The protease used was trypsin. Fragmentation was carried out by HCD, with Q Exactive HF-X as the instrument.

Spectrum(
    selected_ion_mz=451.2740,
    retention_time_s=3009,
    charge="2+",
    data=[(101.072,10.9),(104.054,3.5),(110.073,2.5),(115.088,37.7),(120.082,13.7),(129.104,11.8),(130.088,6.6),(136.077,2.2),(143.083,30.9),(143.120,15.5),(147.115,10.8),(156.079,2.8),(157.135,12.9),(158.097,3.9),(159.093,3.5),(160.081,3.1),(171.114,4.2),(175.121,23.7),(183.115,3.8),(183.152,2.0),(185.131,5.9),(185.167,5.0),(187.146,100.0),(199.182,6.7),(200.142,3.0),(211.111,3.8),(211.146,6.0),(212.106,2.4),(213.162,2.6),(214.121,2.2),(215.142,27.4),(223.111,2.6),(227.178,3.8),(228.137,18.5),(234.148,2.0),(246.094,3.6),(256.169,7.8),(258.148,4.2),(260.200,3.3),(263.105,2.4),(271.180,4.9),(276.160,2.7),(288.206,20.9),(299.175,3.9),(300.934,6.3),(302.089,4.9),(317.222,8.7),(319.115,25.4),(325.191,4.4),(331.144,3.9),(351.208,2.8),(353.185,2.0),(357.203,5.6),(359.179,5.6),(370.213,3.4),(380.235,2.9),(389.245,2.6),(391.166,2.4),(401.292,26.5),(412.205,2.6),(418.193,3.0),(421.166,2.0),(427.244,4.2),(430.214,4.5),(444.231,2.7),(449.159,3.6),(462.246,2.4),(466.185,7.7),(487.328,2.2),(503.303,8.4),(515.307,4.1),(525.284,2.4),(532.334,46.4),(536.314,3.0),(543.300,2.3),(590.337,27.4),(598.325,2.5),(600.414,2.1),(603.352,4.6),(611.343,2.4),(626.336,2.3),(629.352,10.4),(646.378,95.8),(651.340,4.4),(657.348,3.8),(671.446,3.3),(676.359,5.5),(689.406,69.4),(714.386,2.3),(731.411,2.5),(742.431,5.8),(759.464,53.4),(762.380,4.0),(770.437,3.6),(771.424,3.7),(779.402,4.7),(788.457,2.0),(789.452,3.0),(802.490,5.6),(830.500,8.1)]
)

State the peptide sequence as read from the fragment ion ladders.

Precursor m/z = 451.2740, charge = 2+, neutral mass = 900.533 Da.

y ions: C-terminus first, starting mass water plus a proton (19.018):
y1 175.121: +156.103 = R
y2 288.206: +113.085 = L/I
y3 401.292: +113.086 = L/I
y4 532.334: +131.042 = M
y5 646.378: +114.044 = N
y6 759.464: +113.086 = L/I
y7 830.500: +71.036 = A
End of the y ladder to MH+: 71.04 = A

Reading the b ions from the N-terminus, with a proton (1.007) as the start:
b2 143.083: +142.076 = maybe A + A
b3 256.169: +113.086 = L/I
b4 370.213: +114.044 = N

The peptide comes out as AALNMILR, calculated mass 900.522 Da. The masses do not tell L from I, so that choice is not read from the ladders.

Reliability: 0.99
Peak annotations:
ion	m/z
y1	175.121
y2	288.206
y3	401.292
y4	532.334
y5	646.378
y6	759.464
y6++	380.235
y7	830.500
b2	143.083
b3	256.169
b4	370.213
y1-NH3	158.097
y2-NH3	271.180
y4-NH3	515.307
y5-NH3	629.352
y6-NH3	742.431
b4-NH3	353.185
a2	115.088
ALN internal	299.175
LNM internal	359.179
ALNM internal	430.214
M immonium	104.054